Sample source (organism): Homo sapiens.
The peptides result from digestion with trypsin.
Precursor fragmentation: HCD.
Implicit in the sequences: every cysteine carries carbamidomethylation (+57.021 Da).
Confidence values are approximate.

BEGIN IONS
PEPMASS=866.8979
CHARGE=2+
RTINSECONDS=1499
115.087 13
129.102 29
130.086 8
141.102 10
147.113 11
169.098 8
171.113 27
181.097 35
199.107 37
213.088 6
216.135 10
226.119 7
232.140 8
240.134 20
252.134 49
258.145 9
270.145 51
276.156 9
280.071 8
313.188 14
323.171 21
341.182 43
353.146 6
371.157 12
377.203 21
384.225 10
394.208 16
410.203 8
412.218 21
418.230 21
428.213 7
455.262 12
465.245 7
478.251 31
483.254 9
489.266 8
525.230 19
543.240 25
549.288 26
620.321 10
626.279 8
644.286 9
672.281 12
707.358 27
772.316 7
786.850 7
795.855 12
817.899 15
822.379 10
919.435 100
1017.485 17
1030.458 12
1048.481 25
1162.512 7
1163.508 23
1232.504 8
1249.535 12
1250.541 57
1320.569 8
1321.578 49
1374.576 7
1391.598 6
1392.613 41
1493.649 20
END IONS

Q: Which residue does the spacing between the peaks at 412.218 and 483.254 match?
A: The step is 71.036; alanine (A) has residue mass 71.037 and matches it.

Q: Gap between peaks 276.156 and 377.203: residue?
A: Observed difference: 101.047. Matching residue: threonine (T). Residue mass: 101.048.

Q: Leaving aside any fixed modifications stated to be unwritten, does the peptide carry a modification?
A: Yes - deamidation on Q9.

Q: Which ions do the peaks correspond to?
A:
y1 +K: 147.113
y2 +E: 276.156
y3 +T: 377.203
y4 +T: 478.251
y5 +A: 549.288
y6 +A: 620.321
y7 +S: 707.358
y8 +D: 822.379
y9 +P: 919.435
y10 +Q[Deamidated]: 1048.481
y11 +D: 1163.508
y12 +S: 1250.541
y13 +A: 1321.578
y14 +A: 1392.613
y15 +T: 1493.649
y16^2 +P: 795.855
b3 +AAP: 240.134
b4 +T: 341.182
b5 +A: 412.218
b6 +A: 483.254
y1-H2O: 129.102
y1-NH3: 130.086
y2-H2O: 258.145
y10-H2O: 1030.458
y16-H2O^2: 786.850
b4-H2O: 323.171
b5-H2O: 394.208
b6-H2O: 465.245
a2: 115.087
a4: 313.188
a5: 384.225
a6: 455.262
internal-AP-CO: 141.102
internal-AP: 169.098
internal-PT-CO: 171.113
internal-PT-H2O: 181.097
internal-PT: 199.107
internal-PD: 213.088
internal-APT-H2O: 252.134
internal-APT: 270.145
internal-PDSA: 371.157
internal-PTAAS: 428.213
internal-PTAASD: 543.240

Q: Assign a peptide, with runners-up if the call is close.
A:
1) AAPTAASDQ[Deamidated]PDSAATTEK (very high)

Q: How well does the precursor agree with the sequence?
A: Error +0.8 ppm vs. calculated m/z 866.8972.

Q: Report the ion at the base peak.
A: m/z 919.435: y9, the last 9 residues (PDSAATTEK), charge 1+.

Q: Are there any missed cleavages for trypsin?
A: Zero.